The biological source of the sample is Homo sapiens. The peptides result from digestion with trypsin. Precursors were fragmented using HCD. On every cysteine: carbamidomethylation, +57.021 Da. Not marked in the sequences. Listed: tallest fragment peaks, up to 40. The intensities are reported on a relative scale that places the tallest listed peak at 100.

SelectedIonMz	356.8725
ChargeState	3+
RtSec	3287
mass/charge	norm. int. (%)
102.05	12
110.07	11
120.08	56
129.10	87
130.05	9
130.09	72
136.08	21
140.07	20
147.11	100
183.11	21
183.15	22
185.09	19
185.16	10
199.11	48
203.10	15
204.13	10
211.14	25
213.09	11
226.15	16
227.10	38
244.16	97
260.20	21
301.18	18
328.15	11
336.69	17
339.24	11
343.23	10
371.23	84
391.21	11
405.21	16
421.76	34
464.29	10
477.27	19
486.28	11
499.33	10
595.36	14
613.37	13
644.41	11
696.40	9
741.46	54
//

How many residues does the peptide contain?
The peptide is 9 residues long.

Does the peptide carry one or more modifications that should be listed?
None.

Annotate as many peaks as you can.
[(102.05, "Imm-E"), (129.10, "y(1)-H2O"), (130.09, "y(1)-NH3"), (147.11, "y(1)"), (199.11, "a(2)"), (227.10, "b(2)"), (260.20, "y(2)"), (328.15, "b(3)"), (371.23, "y(6)++"), (405.21, "b(7)++"), (421.76, "y(7)++"), (477.27, "y(8)-H2O++"), (486.28, "y(8)++"), (595.36, "int(PERVL)"), (644.41, "y(5)"), (741.46, "y(6)")]

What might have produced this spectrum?
PETPERVLK
Conf.: 0.99
Lower-ranked matches: none in contention

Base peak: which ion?
The ion observed at m/z 147.11 is y(1). It represents the last residue (K), charge 1+.

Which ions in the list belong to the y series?
y1, y2, y5, y6, y7 and y8.